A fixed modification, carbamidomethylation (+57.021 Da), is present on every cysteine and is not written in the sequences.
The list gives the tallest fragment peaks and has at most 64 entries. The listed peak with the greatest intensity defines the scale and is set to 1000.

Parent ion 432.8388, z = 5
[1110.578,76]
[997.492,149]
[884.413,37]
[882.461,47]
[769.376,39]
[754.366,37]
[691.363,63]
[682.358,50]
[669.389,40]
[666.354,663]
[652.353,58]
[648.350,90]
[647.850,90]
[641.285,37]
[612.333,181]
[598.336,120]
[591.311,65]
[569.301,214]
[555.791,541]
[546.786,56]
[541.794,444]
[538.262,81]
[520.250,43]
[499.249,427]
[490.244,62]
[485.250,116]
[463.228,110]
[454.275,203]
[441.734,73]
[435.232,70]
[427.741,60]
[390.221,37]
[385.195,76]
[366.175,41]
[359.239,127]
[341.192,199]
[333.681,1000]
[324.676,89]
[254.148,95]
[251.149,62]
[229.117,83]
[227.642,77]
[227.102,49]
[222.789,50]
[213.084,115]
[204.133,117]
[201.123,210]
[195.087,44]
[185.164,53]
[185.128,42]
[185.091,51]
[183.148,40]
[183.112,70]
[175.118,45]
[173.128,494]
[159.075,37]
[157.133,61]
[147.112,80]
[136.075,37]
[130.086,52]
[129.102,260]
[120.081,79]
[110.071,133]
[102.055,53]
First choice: LDKEERPEILASIPDIHGK
Assignment confidence: near certain
Also possible: none close
Chemical formula: C95H158N26O31; Calculated mass: 2159.1586 Da; Error: -0.5 ppm; Residues whose order the peaks leave open: L1-D2, K3-E8
Annotated peaks: 333.681 -> y6 2+; 666.354 -> y6; 555.791 -> b9 2+; 499.249 -> b8 2+; 129.102 -> y1-H2O; 569.301 -> y5; 201.123 -> a2; 454.275 -> y4; 341.192 -> y3; 612.333 -> b10 2+; 997.492 -> b8; 110.071 -> imm(H); 204.133 -> y2; 213.084 -> int(PD); 463.228 -> int(PDIH); 647.850 -> b11 2+; 648.350 -> y6-H2O; 324.676 -> y6-H2O 2+; 229.117 -> b2; 147.112 -> y1; 227.642 -> y4 2+; 1110.578 -> b9; 691.363 -> b12 2+; 251.149 -> int(IH); 490.244 -> b8-H2O 2+; 157.133 -> int(LA-CO); 546.786 -> b9-H2O 2+; 102.055 -> imm(E); 130.086 -> y1-NH3; 185.091 -> int(PD-CO); 682.358 -> b12-H2O 2+; 222.789 -> y6 3+; 227.102 -> int(PE); 195.087 -> int(HG); 520.250 -> int(PDIHG); 185.128 -> int(LA); 366.175 -> int(DIH); 390.221 -> y7 2+; 754.366 -> b6-NH3; 159.075 -> int(AS)

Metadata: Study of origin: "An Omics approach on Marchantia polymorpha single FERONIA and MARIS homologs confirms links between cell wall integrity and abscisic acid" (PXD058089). The sample was obtained from Marchantia polymorpha. Sample details: run type: fraction series; material: thallus with rhizoids; pooled conditions: Tak-1, Tak-2, Mpfer-1, Mpmri-1; extract: strong cation exchange fractionation; fraction: SCX fraction 8. The proteins had been digested by trypsin. Acquisition: HCD on Q Exactive Plus.